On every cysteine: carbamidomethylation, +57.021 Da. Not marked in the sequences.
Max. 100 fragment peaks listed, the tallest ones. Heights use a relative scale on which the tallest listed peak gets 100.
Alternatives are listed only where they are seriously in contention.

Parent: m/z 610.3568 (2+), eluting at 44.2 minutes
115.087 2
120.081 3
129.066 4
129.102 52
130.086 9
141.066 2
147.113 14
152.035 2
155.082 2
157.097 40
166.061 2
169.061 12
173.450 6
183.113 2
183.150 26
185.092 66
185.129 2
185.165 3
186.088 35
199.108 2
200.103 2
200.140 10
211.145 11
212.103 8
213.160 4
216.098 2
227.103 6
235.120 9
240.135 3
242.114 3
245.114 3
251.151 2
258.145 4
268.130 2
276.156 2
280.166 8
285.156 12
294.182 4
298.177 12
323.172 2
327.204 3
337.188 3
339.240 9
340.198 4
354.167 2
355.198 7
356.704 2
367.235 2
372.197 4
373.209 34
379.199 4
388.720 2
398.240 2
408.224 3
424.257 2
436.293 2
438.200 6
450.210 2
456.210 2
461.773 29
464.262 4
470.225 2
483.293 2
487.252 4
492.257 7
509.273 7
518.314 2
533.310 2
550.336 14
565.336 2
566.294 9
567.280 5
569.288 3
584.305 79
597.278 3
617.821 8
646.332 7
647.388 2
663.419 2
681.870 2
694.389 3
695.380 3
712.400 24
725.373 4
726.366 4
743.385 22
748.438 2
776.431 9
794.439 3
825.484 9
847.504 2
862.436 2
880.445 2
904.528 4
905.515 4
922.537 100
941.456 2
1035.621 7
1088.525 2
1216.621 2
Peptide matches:
#1 SPIPIKPNPEK: 99%
Error: +1.5 ppm | Backbone bonds with an ion: 9 of 10 | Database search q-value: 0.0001 | Source protein: Molybdate ABC transporter substrate-binding protein (HMPREF0397_0574, D5RBI9) | Residues: 226-236 | Organism: Fusobacterium nucleatum | Neutral mass: 1218.699 Da | Stretches of unproven order: S1-P2
Peak assignments:
922.54 y(8)
584.31 y(5)
185.09 b(2)
129.10 y(1)-H2O
157.10 a(2)
373.21 y(3)
461.77 y(8)^2+
183.15 internal-PI-CO
712.40 y(6)
550.34 internal-PIKPN
147.11 y(1)
298.18 b(3)
211.15 internal-PI
825.48 y(7)
339.24 internal-PIK
566.29 y(5)-H2O
130.09 y(1)-NH3
280.17 b(3)-H2O
212.10 internal-PN
1035.62 y(9)
355.20 y(3)-H2O
227.10 internal-PE
438.20 internal-PNPE
567.28 y(5)-NH3
487.25 y(4)
905.52 y(8)-NH3
904.53 y(8)-H2O
340.20 internal-KPN
258.15 y(2)-H2O
695.38 y(6)-NH3
694.39 y(6)-H2O
276.16 y(2)
847.50 b(8)
199.11 internal-PE-CO
470.23 y(4)-NH3
367.24 b(7)^2+
424.26 b(8)^2+
518.31 y(9)^2+
436.29 internal-PIKP
356.70 y(6)^2+
647.39 internal-PIKPNP
Further peaks fit a co-eluting peptide: GQVLAKPGSIHPHTNFK (3+, m/z 611.00): b(2) 186.09, b(3) 285.16, y(2) 294.18, b(4) 398.24, y(3) 408.22, y(4) 509.27, y(5) 646.33, y(6) 743.39, y(7) 880.45

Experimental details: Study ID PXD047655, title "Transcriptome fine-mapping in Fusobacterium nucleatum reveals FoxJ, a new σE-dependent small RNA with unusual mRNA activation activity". The biological source of the sample is Fusobacterium nucleatum subsp. nucleatum ATCC 23726. Recorded for this sample: strain: ATCC 23726; material: cells; genome: NZ_CP028109.1. Enzyme: trypsin. Fragmentation by HCD; spectra measured on Orbitrap Fusion.